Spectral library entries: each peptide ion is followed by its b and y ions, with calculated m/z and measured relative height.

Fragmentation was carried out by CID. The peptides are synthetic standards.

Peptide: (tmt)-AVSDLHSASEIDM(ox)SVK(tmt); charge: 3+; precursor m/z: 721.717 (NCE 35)
602.3347 → 100.0 b4;
613.8144 → 94.3 b10(2+);
670.3564 → 91.4 b11(2+);
376.2757 → 82.9 y1;
709.4116 → 82.9 y4;
824.4385 → 65.7 y5;
781.4083 → 60.0 y12(2+);
562.3762 → 37.1 y3;
801.3876 → 37.1 b13(2+);
844.9036 → 34.3 b14(2+);
894.4378 → 34.3 b15(2+);
475.3441 → 31.4 y2;
656.3368 → 28.6 y10(2+);
937.5226 → 28.6 y6;
426.7425 → 25.7 b6(2+);
470.2585 → 25.7 b7(2+);
505.7770 → 22.9 b8(2+);
549.2931 → 22.9 b9(2+);
727.8699 → 22.9 b12(2+);
852.4777 → 20.0 b6;
715.4188 → 17.1 b5;
1153.5972 → 17.1 y8;
939.5097 → 11.4 b7;
1066.5652 → 11.4 y7;
487.3078 → 8.6 b3;
577.3022 → 8.6 y8(2+);
1311.6664 → 8.6 y10;
301.2073 → 5.7 b1;
400.2757 → 5.7 b2;
838.9218 → 5.7 y13(2+);
882.4378 → 5.7 y14(2+);
1010.5468 → 5.7 b8;
1224.6343 → 5.7 y9;
412.7229 → 2.9 y5(2+);
1226.6215 → 2.9 b10

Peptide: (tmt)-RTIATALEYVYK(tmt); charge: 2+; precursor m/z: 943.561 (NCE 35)
801.4708 → 100.0 y4;
539.3391 → 97.0 y2;
1085.6516 → 91.0 b8;
376.2757 → 53.0 y1;
1347.7833 → 45.0 b10;
638.4075 → 39.0 y3;
1510.8467 → 36.0 b11;
1500.8511 → 30.0 y11;
1248.7150 → 28.0 b9;
1043.5974 → 24.0 y6;
1114.6345 → 23.0 y7;
843.5250 → 21.0 b6;
930.5134 → 21.0 y5;
1215.6823 → 21.0 y8;
1286.7194 → 20.0 y9;
386.2713 → 17.0 b1;
624.8611 → 16.0 b9(2+);
674.3953 → 16.0 b10(2+);
755.9270 → 16.0 b11(2+);
1399.8035 → 15.0 y10;
956.6090 → 14.0 b7;
543.3295 → 13.0 b8(2+);
671.4402 → 10.0 b4;
772.4879 → 8.0 b5;
600.4031 → 7.0 b3;
643.8633 → 5.0 y9(2+);
487.3190 → 4.0 b2;
478.8082 → 3.0 b7(2+);
700.4053 → 2.0 y10(2+);
422.2661 → 1.0 b6(2+);
557.8209 → 1.0 y7(2+)

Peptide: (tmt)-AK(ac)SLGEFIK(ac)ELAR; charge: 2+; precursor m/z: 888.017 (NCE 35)
1104.6047 → 100.0 y9;
1304.7208 → 77.0 y11;
857.4930 → 75.0 b6;
1117.6455 → 61.0 b8;
918.5407 → 59.0 y7;
1004.5614 → 57.0 b7;
471.3128 → 49.0 b2;
1217.6888 → 44.0 y10;
1474.8264 → 44.0 y12;
558.3448 → 42.0 b3;
671.4290 → 35.0 b4;
1416.7936 → 35.0 b10;
1287.7510 → 29.0 b9;
658.3882 → 27.0 y5;
1600.9148 → 23.0 b12;
728.4504 → 22.0 b5;
359.2401 → 20.0 y3;
644.3792 → 19.0 b9(2+);
1047.5834 → 18.0 y8;
301.2073 → 17.0 b1;
771.4723 → 15.0 y6;
488.2827 → 14.0 y4;
1529.8777 → 14.0 b11;
559.3264 → 10.0 b8(2+);
708.9005 → 8.0 b10(2+);
502.7843 → 5.0 b7(2+);
800.9610 → 2.0 b12(2+);
765.4424 → 1.0 b11(2+)

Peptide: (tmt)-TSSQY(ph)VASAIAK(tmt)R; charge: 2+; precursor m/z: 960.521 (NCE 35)
873.4656 → 100.0 b12(2+);
603.4139 → 79.0 y3;
874.5671 → 74.0 y6;
945.6043 → 66.0 y7;
716.4980 → 60.0 y4;
787.5352 → 52.0 y5;
795.4161 → 43.0 y12(2+);
1317.6289 → 42.0 b10;
876.3702 → 32.0 b5;
1046.4757 → 30.0 b7;
505.2820 → 29.0 b3;
1044.6727 → 29.0 y8;
1745.9240 → 29.0 b12;
633.3405 → 27.0 b4;
975.4386 → 24.0 b6;
473.3058 → 21.0 y7(2+);
532.3768 → 19.0 y2;
1133.5077 → 17.0 b8;
1204.5448 → 15.0 b9;
1589.8250 → 15.0 y12;
418.2499 → 14.0 b2;
1388.6660 → 14.0 b11;
708.3841 → 13.0 y10(2+);
1287.7024 → 12.0 y9;
331.2179 → 11.0 b1;
1502.7930 → 11.0 y11;
751.9001 → 10.0 y11(2+);
1415.7610 → 8.0 y10;
644.3548 → 7.0 y9(2+);
522.8400 → 4.0 y8(2+)

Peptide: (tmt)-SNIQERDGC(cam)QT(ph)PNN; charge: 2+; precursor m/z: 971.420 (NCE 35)
905.3931 → 100.0 b13(2+);
1072.5585 → 71.0 b7;
870.2812 → 26.0 y7;
801.4304 → 18.0 b5;
344.1565 → 16.0 y3;
709.3382 → 15.0 b10(2+);
799.8452 → 15.0 b11(2+);
848.3716 → 13.0 b12(2+);
653.2291 → 9.0 y5;
672.3878 → 9.0 b4;
431.2452 → 6.0 b2;
645.3089 → 6.0 b9(2+);
957.5315 → 6.0 b6;
1141.4092 → 6.0 y9;
1417.6692 → 6.0 b10;
635.7296 → 5.0 y10(2+);
813.2597 → 5.0 y6;
317.2022 → 4.0 b1;
536.7828 → 4.0 b7(2+);
544.3292 → 4.0 b3;
1289.6106 → 4.0 b9;
1598.6831 → 4.0 b11;
699.7589 → 3.0 y11(2+);
571.2083 → 2.0 y9(2+);
756.3008 → 2.0 y12(2+);
1129.5800 → 2.0 b8;
565.2936 → 1.0 b8(2+);
1511.5945 → 1.0 y12

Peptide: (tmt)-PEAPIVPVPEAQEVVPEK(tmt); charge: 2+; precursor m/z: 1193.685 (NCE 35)
602.3711 → 100.0 y3;
836.5079 → 87.0 b6;
1550.8628 → 75.0 y12;
1784.9995 → 56.0 b15;
737.4395 → 43.0 b5;
527.3027 → 38.0 b3;
1032.6292 → 35.0 b8;
1354.7416 → 29.0 y10;
456.2656 → 24.0 b2;
1860.0680 → 24.0 y15;
701.4395 → 20.0 y4;
1685.9312 → 16.0 b14;
376.2757 → 11.0 y1;
1649.9312 → 11.0 y13;
1258.7245 → 10.0 b10;
624.3555 → 9.0 b4;
1129.6819 → 8.0 b9;
1931.1051 → 8.0 y16;
1128.6462 → 7.0 y8;
1586.8628 → 7.0 b13;
800.5079 → 6.0 y5;
929.5505 → 5.0 y6;
930.5377 → 4.0 y15(2+);
933.5607 → 4.0 b7;
1329.7616 → 4.0 b11;
1057.6091 → 3.0 y7;
1457.8202 → 3.0 b12;
505.3183 → 2.0 y2;
775.9350 → 2.0 y12(2+);
825.4692 → 2.0 y13(2+);
1453.8099 → 2.0 y11;
1763.0153 → 1.0 y14

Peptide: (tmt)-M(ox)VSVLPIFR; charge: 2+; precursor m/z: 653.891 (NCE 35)
775.4586 → 100.0 b5;
930.5771 → 80.0 y8;
377.2056 → 66.0 b1;
831.5087 → 64.0 y7;
532.3242 → 46.0 y4;
1132.6638 → 36.0 b8;
985.5953 → 33.0 b7;
476.2740 → 29.0 b2;
662.3745 → 21.0 b4;
744.4767 → 16.0 y6;
563.3060 → 15.0 b3;
322.1874 → 6.0 y2;
435.2714 → 2.0 y3;
872.5113 → 2.0 b6;
323.2078 → 1.0 y5(2+)

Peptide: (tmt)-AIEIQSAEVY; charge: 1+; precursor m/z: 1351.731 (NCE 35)
1071.5884 → 100.0 b8;
1170.6567 → 92.0 b9;
784.4766 → 30.0 b5;
543.3340 → 23.0 b3;
942.5458 → 21.0 b7;
871.5087 → 20.0 b6;
656.4180 → 19.0 b4;
414.2914 → 3.0 b2

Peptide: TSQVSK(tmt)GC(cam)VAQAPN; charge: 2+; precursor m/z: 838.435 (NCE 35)
723.8823 → 100.0 b12(2+);
772.4086 → 37.0 b13(2+);
1446.7572 → 34.0 b12;
816.3669 → 20.0 y8;
1375.7201 → 14.0 b11;
688.3637 → 12.0 b11(2+);
1176.6244 → 11.0 b9;
1247.6615 → 11.0 b10;
680.3662 → 10.0 y11(2+);
759.3454 → 10.0 y7;
860.5039 → 8.0 b6;
301.1506 → 6.0 y3;
587.3160 → 6.0 y9(2+);
599.3148 → 5.0 y6;
624.3344 → 5.0 b10(2+);
744.3955 → 5.0 y12(2+);
1260.6567 → 5.0 y10;
416.2140 → 4.0 b4;
1077.5560 → 4.0 b8;
500.2463 → 3.0 y5;
1173.6248 → 3.0 y9;
429.2092 → 2.0 y4;
459.2663 → 2.0 b7(2+);
539.2816 → 2.0 b8(2+);
588.8159 → 2.0 b9(2+);
630.8320 → 2.0 y10(2+);
917.5254 → 2.0 b7

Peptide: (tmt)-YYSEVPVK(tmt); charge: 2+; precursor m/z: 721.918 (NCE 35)
572.3969 → 100.0 y3;
871.4399 → 66.0 b5;
772.3715 → 53.0 b4;
671.4653 → 26.0 y4;
643.3289 → 25.0 b3;
376.2757 → 24.0 y1;
1050.6033 → 22.0 y7;
393.2336 → 19.0 b1;
887.5400 → 19.0 y6;
800.5079 → 17.0 y5;
556.2969 → 16.0 b2;
1067.5610 → 9.0 b7;
475.3441 → 3.0 y2;
968.4927 → 2.0 b6